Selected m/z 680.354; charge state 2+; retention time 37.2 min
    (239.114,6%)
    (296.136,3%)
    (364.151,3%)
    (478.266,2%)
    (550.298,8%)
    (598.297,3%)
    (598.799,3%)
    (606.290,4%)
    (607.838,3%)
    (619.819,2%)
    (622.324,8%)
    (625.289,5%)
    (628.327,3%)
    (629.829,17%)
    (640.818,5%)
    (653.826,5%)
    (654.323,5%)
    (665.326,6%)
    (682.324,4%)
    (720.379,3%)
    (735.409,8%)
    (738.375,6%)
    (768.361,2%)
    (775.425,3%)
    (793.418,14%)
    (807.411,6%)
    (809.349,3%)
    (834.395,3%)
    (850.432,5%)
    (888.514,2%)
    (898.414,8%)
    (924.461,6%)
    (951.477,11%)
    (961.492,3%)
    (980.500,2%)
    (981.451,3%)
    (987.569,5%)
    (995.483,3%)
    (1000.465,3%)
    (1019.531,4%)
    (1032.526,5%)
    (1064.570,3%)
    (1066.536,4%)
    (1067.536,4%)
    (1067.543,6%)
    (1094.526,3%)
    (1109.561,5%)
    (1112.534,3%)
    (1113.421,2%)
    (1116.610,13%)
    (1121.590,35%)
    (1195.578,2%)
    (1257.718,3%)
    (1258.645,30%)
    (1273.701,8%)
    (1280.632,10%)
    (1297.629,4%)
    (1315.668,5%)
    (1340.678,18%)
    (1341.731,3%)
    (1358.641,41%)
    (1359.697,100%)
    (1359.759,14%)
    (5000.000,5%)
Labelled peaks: 622.324 y5, 735.409 y6, 850.432 y7, 951.477 y8, 1064.570 y9, 1121.590 y10, 1258.645 y11, 629.829 y11(2+), 239.114 b2, 296.136 b3, 625.289 b6, 738.375 b7, 898.414 b8, 1112.534 b10, 720.379 b7-18, 981.451 b9-18, 1094.526 b10-18, 1195.578 b11-18, 598.297 b11-18(2+), 1359.697 prec, 598.799 b11-18(2+) 13C
Interpretation: THGLTDIC[Carbamidomethyl]TLTK 65%; or THGLTDIC[Carbamidomethyl]TITK 35%
These differ only by I and L, which have the same mass.
Precursor neutral mass: 1358.693 Da

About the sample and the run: The sample is from Adineta vaga. Conditions of this sample: material: whole animal soluble protein extract. Proteins were cut into peptides with trypsin. Measurements were performed with timsTOF Pro as the instrument.